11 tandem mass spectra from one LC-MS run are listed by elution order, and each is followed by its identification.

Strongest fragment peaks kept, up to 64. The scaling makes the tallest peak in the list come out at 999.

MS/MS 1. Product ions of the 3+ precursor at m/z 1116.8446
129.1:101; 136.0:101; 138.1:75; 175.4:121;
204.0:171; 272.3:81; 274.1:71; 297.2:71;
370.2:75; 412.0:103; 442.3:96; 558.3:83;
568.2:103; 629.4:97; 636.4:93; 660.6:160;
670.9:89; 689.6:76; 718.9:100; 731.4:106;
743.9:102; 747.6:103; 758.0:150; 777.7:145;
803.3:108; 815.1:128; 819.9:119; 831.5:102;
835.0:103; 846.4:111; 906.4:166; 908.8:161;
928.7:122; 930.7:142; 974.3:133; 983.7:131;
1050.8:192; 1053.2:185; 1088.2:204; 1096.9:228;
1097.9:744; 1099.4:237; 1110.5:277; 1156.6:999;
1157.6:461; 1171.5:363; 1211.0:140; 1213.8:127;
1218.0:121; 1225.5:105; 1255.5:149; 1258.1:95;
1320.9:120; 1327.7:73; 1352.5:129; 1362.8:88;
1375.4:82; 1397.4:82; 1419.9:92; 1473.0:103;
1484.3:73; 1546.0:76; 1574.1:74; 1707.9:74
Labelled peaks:
- 175.4: y1+
- 272.3: b5++
- 370.2: b4-NH3+
- 831.5: y7+
- 983.7: y18++ or b21++
- 1088.2: b23-H2O++
- 1096.9: b23++
- 1156.6: y10+
- 1157.6: y10+ M+1
- 1171.5: b13+
- 1218.0: y24++
- 1255.5: y11+
- 1473.0: y29-H2O++
- 1546.0: y30++
ID: AEGEREGEGGAGAPDSSSFSSKVPEVTESHTTR
Chance of being right: 0.90

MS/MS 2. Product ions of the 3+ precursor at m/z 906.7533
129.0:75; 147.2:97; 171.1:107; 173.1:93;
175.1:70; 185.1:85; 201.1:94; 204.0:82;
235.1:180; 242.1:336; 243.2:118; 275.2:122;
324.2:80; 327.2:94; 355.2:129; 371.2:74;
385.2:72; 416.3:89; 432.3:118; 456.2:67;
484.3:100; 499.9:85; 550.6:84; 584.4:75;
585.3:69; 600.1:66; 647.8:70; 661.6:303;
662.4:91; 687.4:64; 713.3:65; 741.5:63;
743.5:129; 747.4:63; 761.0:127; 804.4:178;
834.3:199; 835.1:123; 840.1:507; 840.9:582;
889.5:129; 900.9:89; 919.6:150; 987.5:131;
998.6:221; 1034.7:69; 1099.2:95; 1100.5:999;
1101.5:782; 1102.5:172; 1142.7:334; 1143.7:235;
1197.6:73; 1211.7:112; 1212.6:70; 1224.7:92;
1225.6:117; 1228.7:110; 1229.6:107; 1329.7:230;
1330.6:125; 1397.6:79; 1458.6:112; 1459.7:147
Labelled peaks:
- 129.0: y1-H2O+
- 147.2: y1+
- 173.1: a2+
- 201.1: b2+
- 432.3: y4+
- 499.9: y10++
- 584.4: y17+++
- 661.6: y13++
- 743.5: y7+
- 840.1: y24+++
- 919.6: y18++
- 998.6: y10+
- 1034.7: y20++
- 1099.2: y21++
- 1142.7: y22++
- 1224.7: y12+
- 1397.6: b13+
ID: AEPHSEDDSRDASPPEPASPTIGLDK
Chance of being right: 0.99

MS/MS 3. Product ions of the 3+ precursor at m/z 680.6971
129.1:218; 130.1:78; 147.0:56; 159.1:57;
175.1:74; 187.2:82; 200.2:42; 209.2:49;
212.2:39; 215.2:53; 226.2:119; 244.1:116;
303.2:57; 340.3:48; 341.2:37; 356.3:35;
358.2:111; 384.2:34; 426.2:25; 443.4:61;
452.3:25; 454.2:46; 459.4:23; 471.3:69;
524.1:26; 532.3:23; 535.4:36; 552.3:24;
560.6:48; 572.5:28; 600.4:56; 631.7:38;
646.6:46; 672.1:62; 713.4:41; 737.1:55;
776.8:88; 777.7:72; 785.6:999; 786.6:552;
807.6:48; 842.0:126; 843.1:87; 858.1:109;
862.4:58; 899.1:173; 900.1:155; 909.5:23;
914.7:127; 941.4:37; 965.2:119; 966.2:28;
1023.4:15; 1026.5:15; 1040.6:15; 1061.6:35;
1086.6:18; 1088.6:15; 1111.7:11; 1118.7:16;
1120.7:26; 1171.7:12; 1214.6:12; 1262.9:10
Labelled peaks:
- 175.1: y1+
- 226.2: b2-H2O+
- 244.1: b2+
- 340.3: b3-H2O+
- 358.2: b3+
- 454.2: b4-NH3+
- 459.4: y3+
- 471.3: b4+
- 552.3: y9++
- 572.5: y4+
- 737.1: y13++
- 776.8: y14-H2O++ or y14-NH3++
- 785.6: y14++
- 842.0: y15++
- 899.1: y16++
ID: DKNIPAGLQSMNQALQRR
Chance of being right: 0.99

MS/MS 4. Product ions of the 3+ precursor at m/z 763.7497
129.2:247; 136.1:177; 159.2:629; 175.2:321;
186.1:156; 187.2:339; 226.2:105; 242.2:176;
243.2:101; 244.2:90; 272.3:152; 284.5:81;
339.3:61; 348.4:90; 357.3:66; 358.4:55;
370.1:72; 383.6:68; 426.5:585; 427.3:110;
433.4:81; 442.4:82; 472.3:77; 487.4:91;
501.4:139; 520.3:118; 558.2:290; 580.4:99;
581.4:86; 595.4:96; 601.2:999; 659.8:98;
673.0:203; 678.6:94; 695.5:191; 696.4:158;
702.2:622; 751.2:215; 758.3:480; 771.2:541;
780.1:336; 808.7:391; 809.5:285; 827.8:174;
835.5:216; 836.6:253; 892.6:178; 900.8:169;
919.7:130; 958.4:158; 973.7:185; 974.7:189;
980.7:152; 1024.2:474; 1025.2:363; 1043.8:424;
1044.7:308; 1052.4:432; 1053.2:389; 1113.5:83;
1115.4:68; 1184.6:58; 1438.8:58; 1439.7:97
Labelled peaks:
- 159.2: a2+
- 175.2: y1+
- 187.2: b2+
- 348.4: y6++
- 357.3: b4-H2O+
- 426.5: y8++
- 442.4: y4+
- 472.3: b5-H2O+
- 501.4: y14+++
- 520.3: y15+++
- 580.4: y5-H2O+
- 673.0: y19+++
- 695.5: y6+
- 751.2: y14++
- 900.8: y17++
- 958.4: y18++
- 980.7: y9+
- 1052.4: y20++
- 1438.8: b14+
ID: SVSTDELGPPGRLEGVPRPVAR
Chance of being right: 0.90

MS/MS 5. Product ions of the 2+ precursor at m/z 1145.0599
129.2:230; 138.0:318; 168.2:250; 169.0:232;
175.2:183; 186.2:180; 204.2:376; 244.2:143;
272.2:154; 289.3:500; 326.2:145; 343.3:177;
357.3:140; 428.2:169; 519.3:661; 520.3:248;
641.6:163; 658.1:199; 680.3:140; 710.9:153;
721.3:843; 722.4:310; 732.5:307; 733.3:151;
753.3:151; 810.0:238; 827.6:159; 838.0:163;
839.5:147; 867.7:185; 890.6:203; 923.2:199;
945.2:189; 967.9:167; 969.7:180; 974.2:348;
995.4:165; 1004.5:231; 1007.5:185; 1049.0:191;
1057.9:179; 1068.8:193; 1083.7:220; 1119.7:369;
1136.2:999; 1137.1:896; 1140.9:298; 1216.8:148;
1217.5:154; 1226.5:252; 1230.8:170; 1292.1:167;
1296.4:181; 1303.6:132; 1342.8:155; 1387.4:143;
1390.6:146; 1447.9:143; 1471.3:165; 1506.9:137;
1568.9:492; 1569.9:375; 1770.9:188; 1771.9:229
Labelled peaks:
- 175.2: y1+
- 272.2: y2-NH3+
- 289.3: y2+
- 326.2: b2-NH3+
- 343.3: b2+
- 519.3: y4+
- 520.3: y4+ M+1
- 680.3: b6-NH3+
- 721.3: y6+
- 722.4: y6+ M+1
- 923.2: y8+
- 974.2: y18++
- 1136.2: precursor-H2O++
- 1568.9: b14+
- 1569.9: b14+ M+1
- 1770.9: b16+
- 1771.9: b16+ M+1
ID: WRPSIGVQVETISDSDTENR
Chance of being right: 0.90

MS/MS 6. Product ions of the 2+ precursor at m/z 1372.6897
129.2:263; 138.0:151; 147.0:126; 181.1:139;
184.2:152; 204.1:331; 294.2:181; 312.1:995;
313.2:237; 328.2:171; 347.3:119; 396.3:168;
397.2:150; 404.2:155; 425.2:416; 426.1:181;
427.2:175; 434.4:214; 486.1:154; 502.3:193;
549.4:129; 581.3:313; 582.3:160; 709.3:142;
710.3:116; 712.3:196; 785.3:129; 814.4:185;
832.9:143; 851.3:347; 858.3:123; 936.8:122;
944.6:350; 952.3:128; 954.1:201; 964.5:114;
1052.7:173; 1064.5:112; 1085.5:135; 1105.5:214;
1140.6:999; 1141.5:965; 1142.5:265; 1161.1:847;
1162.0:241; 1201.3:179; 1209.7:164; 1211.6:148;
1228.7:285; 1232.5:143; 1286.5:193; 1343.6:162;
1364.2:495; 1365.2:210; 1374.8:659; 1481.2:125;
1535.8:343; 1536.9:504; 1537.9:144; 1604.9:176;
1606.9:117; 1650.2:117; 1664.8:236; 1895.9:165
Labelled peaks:
- 129.2: y1-H2O+
- 147.0: a2+ or y1+
- 294.2: b3-H2O+
- 312.1: b3+
- 347.3: y3+
- 425.2: b4+
- 434.4: y4+
- 581.3: y5+
- 582.3: y5+ M+1
- 710.3: y6+
- 851.3: b8+
- 944.6: y8+ or b18++
- 1052.7: y19-H2O++
- 1064.5: b10-NH3+
- 1140.6: y10+
- 1209.7: b11+
- 1535.8: y14+
- 1604.9: b15+
ID: SSHLPTEVTEKPQAVPVSFEFSEAK
Chance of being right: 0.99

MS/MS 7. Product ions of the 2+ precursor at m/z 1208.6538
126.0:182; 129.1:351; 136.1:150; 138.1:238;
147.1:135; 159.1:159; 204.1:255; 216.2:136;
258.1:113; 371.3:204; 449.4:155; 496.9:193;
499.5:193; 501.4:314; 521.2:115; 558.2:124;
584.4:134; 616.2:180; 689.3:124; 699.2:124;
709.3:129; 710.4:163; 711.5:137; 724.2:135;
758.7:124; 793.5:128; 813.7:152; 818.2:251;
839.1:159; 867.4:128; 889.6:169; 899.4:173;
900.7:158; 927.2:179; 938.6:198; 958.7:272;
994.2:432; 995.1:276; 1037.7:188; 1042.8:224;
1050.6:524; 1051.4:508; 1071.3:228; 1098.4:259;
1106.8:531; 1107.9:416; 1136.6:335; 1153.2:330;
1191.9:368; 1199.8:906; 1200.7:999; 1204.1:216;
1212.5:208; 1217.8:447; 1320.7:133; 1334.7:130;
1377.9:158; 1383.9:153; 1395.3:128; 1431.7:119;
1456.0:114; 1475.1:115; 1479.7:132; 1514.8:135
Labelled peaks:
- 129.1: a1+
- 147.1: y1+
- 159.1: W immonium
- 204.1: y2+
- 501.4: y5+
- 616.2: y6+
- 889.6: b7+
- 958.7: b8-H2O+ or b16++
- 994.2: b17++
- 1050.6: b18++
- 1217.8: b10+
ID: RPIAQWHSLKPEEEVDALLGK
Chance of being right: 0.90

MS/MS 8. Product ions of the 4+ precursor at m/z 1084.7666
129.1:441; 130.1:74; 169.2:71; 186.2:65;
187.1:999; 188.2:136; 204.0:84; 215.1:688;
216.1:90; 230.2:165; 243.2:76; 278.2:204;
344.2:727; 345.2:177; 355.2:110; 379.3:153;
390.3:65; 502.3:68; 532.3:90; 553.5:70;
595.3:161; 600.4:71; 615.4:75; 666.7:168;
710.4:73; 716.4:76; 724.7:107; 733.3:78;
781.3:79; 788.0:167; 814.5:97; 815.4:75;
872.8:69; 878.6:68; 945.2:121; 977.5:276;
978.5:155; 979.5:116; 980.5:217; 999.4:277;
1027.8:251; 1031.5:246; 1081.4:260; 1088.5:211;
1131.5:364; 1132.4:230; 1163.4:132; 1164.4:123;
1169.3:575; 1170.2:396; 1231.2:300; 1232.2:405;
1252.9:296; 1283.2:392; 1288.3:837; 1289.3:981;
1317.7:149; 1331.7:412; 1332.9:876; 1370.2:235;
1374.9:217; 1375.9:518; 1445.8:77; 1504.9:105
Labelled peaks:
- 187.1: a2+
- 215.1: b2+
- 278.2: y2+
- 344.2: b3+
- 379.3: y3+
- 532.3: b5+
- 553.5: y10++
- 595.3: y5+
- 666.7: y12++
- 710.4: y6+
- 716.4: b7-NH3+
- 733.3: b7+
- 781.3: y7+
- 788.0: y14++
- 814.5: b8-H2O+
- 977.5: y9+
- 978.5: y9+ M+1
- 1088.5: y10-NH3+ or y28+++
- 1131.5: y29+++
- 1169.3: y30+++
- 1231.2: y32+++
- 1288.3: y34+++
- 1317.7: b12+
- 1331.7: y12+
- 1374.9: y36+++
- 1445.8: y25++
ID: DVEMGNSVIEENEMKKPYQLIAQDNEPEKPVADSETKM
Chance of being right: 0.99

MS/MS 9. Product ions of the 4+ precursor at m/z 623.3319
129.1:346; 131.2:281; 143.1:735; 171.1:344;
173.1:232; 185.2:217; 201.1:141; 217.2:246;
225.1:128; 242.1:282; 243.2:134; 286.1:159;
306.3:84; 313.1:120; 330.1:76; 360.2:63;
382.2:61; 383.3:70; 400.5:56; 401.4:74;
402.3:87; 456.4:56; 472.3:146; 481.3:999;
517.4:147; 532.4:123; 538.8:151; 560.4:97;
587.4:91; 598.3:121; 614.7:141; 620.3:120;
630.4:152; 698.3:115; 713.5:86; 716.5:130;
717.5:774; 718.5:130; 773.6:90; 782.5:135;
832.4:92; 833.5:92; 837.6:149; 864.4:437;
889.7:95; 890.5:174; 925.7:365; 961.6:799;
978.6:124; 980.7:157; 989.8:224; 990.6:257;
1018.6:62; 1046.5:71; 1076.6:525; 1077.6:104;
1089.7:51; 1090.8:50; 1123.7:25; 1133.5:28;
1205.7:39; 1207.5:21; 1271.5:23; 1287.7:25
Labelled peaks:
- 129.1: y1-H2O+
- 225.1: b2-NH3+
- 242.1: b2+
- 313.1: b3+
- 382.2: b4-H2O+
- 383.3: b4-NH3+
- 532.4: y4+
- 713.5: b7+
- 716.5: y6+
- 717.5: y12++
- 889.7: y15++
- 961.6: y8-NH3+
- 978.6: y8+
- 989.8: y17++
- 1046.5: y18++
- 1089.7: y19++
- 1205.7: y10+
ID: LQASIEASQELDKVFDAIEQKK
Chance of being right: 0.99

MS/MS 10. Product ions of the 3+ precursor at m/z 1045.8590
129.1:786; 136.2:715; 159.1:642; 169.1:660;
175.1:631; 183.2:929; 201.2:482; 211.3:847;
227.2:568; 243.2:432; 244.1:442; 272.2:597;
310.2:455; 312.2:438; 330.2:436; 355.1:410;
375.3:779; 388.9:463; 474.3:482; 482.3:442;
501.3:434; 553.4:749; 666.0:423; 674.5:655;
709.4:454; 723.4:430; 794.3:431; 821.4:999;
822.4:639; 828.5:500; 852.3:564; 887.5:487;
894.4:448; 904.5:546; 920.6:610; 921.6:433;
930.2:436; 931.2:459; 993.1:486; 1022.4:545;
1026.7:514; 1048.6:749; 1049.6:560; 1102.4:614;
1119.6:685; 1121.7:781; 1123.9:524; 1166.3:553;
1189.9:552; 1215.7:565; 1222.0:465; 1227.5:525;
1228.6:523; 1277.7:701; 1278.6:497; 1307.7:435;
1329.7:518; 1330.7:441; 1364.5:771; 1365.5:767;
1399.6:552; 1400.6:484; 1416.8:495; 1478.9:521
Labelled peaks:
- 129.1: a1+
- 175.1: y1+
- 244.1: a2+
- 272.2: b2+
- 375.3: y3+
- 474.3: y4+
- 482.3: b4+
- 553.4: b5+
- 674.5: y6+
- 723.4: b7-H2O+
- 821.4: y7+
- 822.4: y7+ M+1
- 828.5: b8+
- 920.6: y8+
- 921.6: y8+ M+1
- 930.2: b18++
- 1048.6: y9+
- 1049.6: y9+ M+1
- 1119.6: y10+
- 1277.7: y12+
- 1278.6: y12+ M+1
- 1329.7: b13+
- 1330.7: b13+ M+1
- 1416.8: b28++ or b14+
- 1478.9: y14+
ID: RDPLASTSSDALDSLQNSGTAQVFSLVAER
Chance of being right: 0.99

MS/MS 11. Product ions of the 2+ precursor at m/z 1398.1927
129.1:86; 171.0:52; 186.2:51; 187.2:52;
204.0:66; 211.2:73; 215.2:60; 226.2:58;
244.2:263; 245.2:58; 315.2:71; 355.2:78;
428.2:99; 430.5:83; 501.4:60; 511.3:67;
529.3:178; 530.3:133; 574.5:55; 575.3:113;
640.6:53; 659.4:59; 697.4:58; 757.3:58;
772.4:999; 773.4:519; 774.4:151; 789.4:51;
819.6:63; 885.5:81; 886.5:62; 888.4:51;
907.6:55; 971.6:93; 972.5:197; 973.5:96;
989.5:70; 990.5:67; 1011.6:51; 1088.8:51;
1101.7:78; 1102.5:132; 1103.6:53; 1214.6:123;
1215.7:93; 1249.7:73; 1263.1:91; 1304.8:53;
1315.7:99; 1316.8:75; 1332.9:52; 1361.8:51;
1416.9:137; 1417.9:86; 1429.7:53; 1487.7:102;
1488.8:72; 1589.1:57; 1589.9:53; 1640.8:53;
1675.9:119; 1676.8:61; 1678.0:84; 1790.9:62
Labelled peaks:
- 129.1: y1-H2O+
- 226.2: y2-H2O+
- 244.2: y2+
- 355.2: y3-H2O+
- 428.2: b4+
- 501.4: y5+
- 575.3: b5+
- 772.4: y8+
- 773.4: y8+ M+1
- 885.5: y9+
- 888.4: b8-H2O+
- 972.5: y10+
- 973.5: y10+ M+1
- 989.5: b9-H2O+
- 1101.7: y11+
- 1102.5: b10-H2O+
- 1214.6: y12+
- 1215.7: y12+ M+1
- 1315.7: y13+
- 1316.8: y13+ M+1
- 1361.8: b13-H2O+
- 1416.9: y14+
- 1417.9: y14+ M+1
- 1487.7: y15+
- 1488.8: y15+ M+1
- 1675.9: y17+
- 1678.0: b16-NH3+
ID: LSLNFEDSTLSTATTLESIPSSAGEPK
Chance of being right: 0.99

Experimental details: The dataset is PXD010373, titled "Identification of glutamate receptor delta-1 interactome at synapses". The sample under study is from Mus musculus. Sample details: strain: Swiss; material: brain synaptic membrane fraction; time: postnatal day 15; extract: immunoprecipitation, on-bead tryptic digest. Protease for the digest: trypsin. Fragmentation: HCD; instrument: Orbitrap Fusion Lumos. Fragments were measured at unit resolution, so match them within 0.5 m/z.